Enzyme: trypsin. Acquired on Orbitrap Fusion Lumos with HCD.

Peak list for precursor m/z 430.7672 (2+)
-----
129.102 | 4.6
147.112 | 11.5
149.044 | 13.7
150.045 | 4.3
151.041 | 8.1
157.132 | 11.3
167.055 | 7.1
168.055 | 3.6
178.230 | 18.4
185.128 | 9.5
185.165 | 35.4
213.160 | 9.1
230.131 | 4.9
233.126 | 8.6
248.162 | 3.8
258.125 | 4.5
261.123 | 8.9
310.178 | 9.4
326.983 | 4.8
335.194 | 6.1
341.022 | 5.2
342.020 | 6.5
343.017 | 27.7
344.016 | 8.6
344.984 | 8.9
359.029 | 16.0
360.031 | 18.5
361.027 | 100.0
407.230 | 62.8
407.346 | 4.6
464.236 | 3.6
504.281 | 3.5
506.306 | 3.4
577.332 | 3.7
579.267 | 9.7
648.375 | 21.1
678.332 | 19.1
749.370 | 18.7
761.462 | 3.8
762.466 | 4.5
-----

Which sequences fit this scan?
VLAAVPYK (prob. 99%)

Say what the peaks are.
147.112 [y1], 310.178 [y2], 407.230 [y3], 506.306 [y4], 577.332 [y5], 648.375 [y6], 761.462 [y7], 213.160 [b2], 129.102 [y1-H2O], 185.165 [a2]

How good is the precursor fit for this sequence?
The deviation from the calculated m/z of 430.7656 is +3.6 ppm.

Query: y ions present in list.
y1, y2, y3, y4, y5, y6 and y7.